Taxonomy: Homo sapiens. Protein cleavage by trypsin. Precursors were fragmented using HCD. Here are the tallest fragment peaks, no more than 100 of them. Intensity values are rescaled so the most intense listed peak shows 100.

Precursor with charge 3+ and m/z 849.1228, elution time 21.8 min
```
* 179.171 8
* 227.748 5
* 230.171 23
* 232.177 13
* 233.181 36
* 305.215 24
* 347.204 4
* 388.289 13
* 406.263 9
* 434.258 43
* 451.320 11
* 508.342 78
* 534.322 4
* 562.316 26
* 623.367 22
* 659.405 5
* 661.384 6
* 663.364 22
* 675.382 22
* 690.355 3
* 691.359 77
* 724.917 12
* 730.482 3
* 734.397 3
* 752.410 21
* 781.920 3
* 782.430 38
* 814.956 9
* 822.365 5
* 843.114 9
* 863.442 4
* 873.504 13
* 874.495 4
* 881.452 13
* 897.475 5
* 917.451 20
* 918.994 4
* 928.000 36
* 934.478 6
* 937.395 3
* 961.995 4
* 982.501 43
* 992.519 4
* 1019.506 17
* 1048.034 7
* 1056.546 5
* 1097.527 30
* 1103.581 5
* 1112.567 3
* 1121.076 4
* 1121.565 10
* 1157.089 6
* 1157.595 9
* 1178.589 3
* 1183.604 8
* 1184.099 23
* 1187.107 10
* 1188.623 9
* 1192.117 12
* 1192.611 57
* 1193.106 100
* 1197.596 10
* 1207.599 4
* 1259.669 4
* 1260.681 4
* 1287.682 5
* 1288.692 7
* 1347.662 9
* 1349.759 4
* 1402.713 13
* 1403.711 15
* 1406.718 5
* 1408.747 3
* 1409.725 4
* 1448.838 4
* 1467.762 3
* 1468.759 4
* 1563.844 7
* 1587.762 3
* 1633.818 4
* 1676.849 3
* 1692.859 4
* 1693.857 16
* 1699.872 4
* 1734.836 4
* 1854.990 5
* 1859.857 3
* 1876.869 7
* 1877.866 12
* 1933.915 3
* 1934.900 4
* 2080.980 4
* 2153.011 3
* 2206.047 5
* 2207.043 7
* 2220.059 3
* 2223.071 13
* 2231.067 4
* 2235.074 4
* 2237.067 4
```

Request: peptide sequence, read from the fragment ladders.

Precursor m/z 849.1228, charge 3+, neutral mass 2544.347 Da.

y ions in order from the C-terminus, measured from water plus a proton (19.018):
y1 451.320: +432.302 = K(+304.21)
y2 508.342: +57.022 = G
y3 623.367: +115.025 = D
y4 752.410: +129.043 = E
y5 881.452: +129.042 = E
y6 982.501: +101.049 = T
y7 1097.527: +115.026 = D
y? 1854.990: +757.463 = a gap (residues unknown)
Gap from the last y ion to MH+: 690.36 = a gap (residues unknown)

Starting from a proton (1.007), the b series reads from the N-terminus:
b1 434.258: +433.251 = E with the terminal +304.21
b2 562.316: +128.058 = Q
b3 691.359: +129.043 = E
b5 917.451: +226.092 = a mass that would fit E + P
b6 1349.759: +432.308 = K(+304.21)
b7 1448.838: +99.079 = V

Combined: [+304.2071]-EQE(226.092 Da)K[+304.2071]VDTEEDGK[+304.2071]. These steps give only the mass of each gap.

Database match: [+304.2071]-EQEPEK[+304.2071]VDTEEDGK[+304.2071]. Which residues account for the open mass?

PE weighs 226.095, for the gap of 226.092.
Total: 2544.338 Da calculated, 2544.347 Da from the precursor.

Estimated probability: 0.99
Annotated peaks: 508.342: y2 | 691.359: b3 | 982.501: y6 | 434.258: b1 | 782.430: b8++ | 928.000: y11++ | 1097.527: y7 | 562.316: b2 | 305.215: cleaved tag | 663.364: a3 | 675.382: b6++ | 623.367: y3 | 752.410: y4 | 917.451: b5 | 1019.506: b12++ | 881.452: y5 | 873.504: int(PEK[+304.2071]VD) | 724.917: b7++ | 451.320: y1 | 843.114: parent-H2O+++ | 814.956: y9++ | 406.263: a1 | 1563.844: b8 | 1854.990: y11 | 897.475: b10++ | 659.405: int(PEK[+304.2071]) | 1056.546: y13++ | 1448.838: b7 | 1349.759: b6 | 992.519: y12++ | 961.995: b11++ | 534.322: a2 | 918.994: y11-H2O++ | 863.442: y5-H2O | 734.397: y4-H2O | 1178.589: y8-H2O